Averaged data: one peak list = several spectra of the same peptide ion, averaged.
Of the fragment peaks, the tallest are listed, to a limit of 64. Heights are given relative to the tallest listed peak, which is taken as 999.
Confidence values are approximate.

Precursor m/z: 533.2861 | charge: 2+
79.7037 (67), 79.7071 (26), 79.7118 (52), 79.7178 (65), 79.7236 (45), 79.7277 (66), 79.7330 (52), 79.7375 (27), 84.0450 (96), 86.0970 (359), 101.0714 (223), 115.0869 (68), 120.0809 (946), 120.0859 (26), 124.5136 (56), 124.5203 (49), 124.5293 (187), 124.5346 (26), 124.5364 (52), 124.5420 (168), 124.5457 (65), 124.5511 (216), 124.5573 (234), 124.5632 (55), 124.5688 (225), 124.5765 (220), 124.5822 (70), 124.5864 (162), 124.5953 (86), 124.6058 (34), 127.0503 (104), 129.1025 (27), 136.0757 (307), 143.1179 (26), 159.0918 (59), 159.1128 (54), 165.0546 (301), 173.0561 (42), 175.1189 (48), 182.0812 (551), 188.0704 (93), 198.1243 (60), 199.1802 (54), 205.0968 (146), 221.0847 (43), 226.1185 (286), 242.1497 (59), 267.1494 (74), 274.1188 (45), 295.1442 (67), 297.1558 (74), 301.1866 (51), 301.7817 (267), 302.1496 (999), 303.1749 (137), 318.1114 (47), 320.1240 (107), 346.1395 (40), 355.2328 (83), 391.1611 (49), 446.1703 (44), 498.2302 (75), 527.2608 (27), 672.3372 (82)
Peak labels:
182.0812 → y1 +Y
355.2328 → b3 +LLQ
672.3372 → b6 +MAD
199.1802 → a2
84.0450 → imm. Q-NH3
86.0970 → imm. L/I
101.0714 → imm. Q
136.0757 → imm. Y
Possible sequences:
1) LLQMADLVY - fairly confident, 90%
Mods: none | Molecular formula: C49H80N10O14S | Calculated mass: 1064.5576 Da | Protein match: Alpha-2-macroglobulin (yfhM, P76578) | Protein's organism: Escherichia coli

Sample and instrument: The sample comes from Escherichia coli. Fragmentation was done with HCD.